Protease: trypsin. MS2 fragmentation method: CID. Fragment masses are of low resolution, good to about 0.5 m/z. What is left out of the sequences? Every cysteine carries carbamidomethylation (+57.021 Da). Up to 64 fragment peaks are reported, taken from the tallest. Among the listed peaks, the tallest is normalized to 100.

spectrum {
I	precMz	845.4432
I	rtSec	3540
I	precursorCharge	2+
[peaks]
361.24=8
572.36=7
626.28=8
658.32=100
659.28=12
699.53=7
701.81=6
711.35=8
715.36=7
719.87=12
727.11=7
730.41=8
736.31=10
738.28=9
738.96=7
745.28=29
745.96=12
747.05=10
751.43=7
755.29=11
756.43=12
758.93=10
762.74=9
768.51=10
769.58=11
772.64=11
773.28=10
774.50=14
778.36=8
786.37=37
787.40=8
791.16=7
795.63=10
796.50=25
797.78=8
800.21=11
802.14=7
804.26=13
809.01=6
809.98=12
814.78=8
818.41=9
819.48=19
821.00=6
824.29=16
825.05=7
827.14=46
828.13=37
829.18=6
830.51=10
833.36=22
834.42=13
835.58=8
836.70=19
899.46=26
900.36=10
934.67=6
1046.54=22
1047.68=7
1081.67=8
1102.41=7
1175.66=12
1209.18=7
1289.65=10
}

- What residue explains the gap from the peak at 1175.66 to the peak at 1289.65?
  gap=113.99; residue=asparagine (N); residue mass=114.04

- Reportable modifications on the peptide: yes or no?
  No, none.

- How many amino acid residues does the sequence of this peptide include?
  The peptide is 15 residues long.

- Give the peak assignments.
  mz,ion
361.24,y3
626.28,b6-H2O
658.32,y6
659.28,y6 iso1
701.81,y12²⁺
745.28,y13²⁺
773.28,b7-H2O
786.37,y7
787.40,y7 iso1
802.14,y14²⁺
836.70,parent-H2O²⁺
899.46,y8
900.36,y8 iso1
1046.54,y9
1047.68,y9 iso1
1175.66,y10
1289.65,y11

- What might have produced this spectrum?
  {"SLSINEFLKPAEGER": 0.99}

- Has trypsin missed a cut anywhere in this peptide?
  None.

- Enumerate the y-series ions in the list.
  y3, y6, y7, y8, y9, y10, y11, y12, y13 and y14.

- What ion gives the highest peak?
  Ion y6 is the peak at m/z 658.32: the last 6 residues (PAEGER), charge 1+.

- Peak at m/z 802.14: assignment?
  m/z 802.14 is identified as y14²⁺, representing the last 14 residues (LSINEFLKPAEGER), charge 2+.